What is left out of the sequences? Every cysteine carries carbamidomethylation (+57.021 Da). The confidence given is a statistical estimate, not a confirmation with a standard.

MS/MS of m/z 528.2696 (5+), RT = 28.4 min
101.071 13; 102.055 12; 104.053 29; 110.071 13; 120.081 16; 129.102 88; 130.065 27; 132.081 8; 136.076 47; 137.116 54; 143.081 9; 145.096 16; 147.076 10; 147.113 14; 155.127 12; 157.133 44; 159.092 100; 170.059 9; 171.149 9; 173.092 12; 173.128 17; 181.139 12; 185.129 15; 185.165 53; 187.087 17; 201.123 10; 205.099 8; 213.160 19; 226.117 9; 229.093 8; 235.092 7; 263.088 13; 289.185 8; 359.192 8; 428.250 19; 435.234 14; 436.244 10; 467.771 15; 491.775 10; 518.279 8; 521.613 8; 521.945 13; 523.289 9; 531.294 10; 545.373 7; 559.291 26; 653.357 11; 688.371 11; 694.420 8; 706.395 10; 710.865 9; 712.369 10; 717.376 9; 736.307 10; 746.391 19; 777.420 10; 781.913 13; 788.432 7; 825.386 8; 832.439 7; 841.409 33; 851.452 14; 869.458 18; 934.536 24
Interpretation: KLGEMWNNTAADDKQPYEKKAAK isolated at M+1, probable
Theoretical neutral mass: 2635.3064 Da
Bonds covered: 11 of 22
Organism: Homo sapiens
Peak annotations:
101.071,Imm-Q
102.055,Imm-E
104.053,Imm-M
129.102,y1-H2O
136.076,Imm-Y
145.096,y3(2+)
147.113,y1
159.092,Imm-W
201.123,y2-NH3
289.185,y3
428.250,b4
467.771,y8(2+)
521.613,y14(3+)
521.945,y14(3+) M+1
523.289,y9-NH3(2+)
531.294,a5
545.373,y5
559.291,b5
653.357,y11(2+)
710.865,y12(2+)
746.391,y13(2+)
781.913,y14(2+)
832.439,y15(2+)
841.409,b7-H2O
934.536,y8

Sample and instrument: The sample under study is from Homo sapiens. Sample details: strain: MCF-7; material: cell lysate; method: SILAC, Q Exactive; silac pair: MCF-7 vs MCF-7 control. The sample was digested using trypsin. Fragmentation | HCD.